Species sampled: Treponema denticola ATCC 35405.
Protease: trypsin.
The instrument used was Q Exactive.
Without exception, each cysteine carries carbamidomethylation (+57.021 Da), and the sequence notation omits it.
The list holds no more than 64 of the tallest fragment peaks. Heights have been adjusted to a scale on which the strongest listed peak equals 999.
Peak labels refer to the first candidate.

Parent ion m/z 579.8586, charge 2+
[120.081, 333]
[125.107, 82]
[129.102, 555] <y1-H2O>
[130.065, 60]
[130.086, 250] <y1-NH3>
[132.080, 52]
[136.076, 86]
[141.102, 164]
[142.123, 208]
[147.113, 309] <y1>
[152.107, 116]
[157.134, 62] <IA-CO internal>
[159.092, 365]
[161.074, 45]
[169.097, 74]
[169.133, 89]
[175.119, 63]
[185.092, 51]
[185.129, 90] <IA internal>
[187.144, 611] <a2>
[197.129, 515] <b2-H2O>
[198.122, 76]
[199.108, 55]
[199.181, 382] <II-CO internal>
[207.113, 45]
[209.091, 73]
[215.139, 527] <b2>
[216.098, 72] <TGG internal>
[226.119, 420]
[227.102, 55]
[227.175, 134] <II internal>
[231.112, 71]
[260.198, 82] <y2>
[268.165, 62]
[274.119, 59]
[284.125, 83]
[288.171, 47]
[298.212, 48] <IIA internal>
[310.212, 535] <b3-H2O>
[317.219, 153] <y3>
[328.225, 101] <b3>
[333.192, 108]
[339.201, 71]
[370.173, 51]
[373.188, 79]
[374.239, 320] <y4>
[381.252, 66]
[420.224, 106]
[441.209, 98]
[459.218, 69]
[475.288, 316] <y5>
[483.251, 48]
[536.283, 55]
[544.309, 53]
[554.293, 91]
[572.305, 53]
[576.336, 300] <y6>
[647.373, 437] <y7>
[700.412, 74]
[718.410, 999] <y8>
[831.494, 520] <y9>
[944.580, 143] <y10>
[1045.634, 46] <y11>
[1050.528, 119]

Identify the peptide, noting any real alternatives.
LTIIAATTGGLK
Match probability: 0.99
Lower-ranked matches: none